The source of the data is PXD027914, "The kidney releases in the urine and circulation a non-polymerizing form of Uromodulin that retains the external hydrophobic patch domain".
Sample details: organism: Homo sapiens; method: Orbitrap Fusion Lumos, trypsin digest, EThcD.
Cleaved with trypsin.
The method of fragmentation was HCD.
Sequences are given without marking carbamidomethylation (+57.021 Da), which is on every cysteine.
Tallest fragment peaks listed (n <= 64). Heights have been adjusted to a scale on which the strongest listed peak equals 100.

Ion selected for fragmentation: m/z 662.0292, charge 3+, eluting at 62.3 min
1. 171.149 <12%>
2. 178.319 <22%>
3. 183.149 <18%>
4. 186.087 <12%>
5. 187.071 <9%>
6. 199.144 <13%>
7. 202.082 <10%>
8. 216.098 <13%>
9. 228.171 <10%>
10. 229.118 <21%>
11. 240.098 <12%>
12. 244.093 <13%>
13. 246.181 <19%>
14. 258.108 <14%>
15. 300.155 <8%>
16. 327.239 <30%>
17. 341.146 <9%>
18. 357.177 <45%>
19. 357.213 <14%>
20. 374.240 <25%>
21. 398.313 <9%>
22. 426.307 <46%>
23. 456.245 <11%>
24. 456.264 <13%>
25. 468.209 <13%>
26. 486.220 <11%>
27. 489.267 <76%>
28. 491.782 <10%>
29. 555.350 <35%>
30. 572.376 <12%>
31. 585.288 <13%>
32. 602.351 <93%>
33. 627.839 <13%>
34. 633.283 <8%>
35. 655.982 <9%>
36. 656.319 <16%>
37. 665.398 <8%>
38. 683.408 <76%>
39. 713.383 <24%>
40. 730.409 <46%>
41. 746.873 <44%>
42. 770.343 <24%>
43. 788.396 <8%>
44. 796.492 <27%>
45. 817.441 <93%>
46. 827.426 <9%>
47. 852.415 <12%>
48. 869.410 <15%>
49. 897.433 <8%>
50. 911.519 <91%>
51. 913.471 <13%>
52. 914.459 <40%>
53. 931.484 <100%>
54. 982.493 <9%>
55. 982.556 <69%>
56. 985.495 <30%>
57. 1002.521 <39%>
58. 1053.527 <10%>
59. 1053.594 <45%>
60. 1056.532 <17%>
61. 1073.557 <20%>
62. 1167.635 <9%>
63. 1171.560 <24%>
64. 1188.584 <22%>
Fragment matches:
* 931.48 = y8
* 602.35 = y5
* 817.44 = y7
* 911.52 = b8
* 489.27 = y4
* 683.41 = b6
* 982.56 = b9
* 730.41 = y6
* 426.31 = b4
* 357.18 = int. VEQ
* 1053.59 = b10
* 914.46 = y8-NH3
* 1002.52 = y9
* 555.35 = b5
* 985.50 = y9-NH3
* 327.24 = b3
* 796.49 = b7
* 374.24 = y3
* 713.38 = y6-NH3
* 1171.56 = y11-NH3
* 1188.58 = y11
* 229.12 = int. VE
* 1073.56 = y10
* 246.18 = y2
* 1056.53 = y10-NH3
* 258.11 = int. EQ
* 357.21 = y3-NH3
* 913.47 = y8-H2O
* 244.09 = int. DQ
* 627.84 = b12++
* 199.14 = int. VV
* 456.26 = b8++
* 216.10 = int. SQ
* 171.15 = int. VV-CO
* 186.09 = int. AN
* 240.10 = int. EQ-H2O
* 486.22 = int. EQLD
* 456.25 = int. VVEQ
* 228.17 = b2
* 202.08 = int. NS
* 491.78 = b9++
* 1167.64 = b11
* 187.07 = int. DA
* 398.31 = a4
* 665.40 = b6-H2O
* 300.16 = int. LDA
Top hit: KVVVEQLDAANSQIDQVK (99%)
Formula: C85H146N24O30 | Explained intensity: 84% | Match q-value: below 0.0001 | Observed mass: 1983.066 Da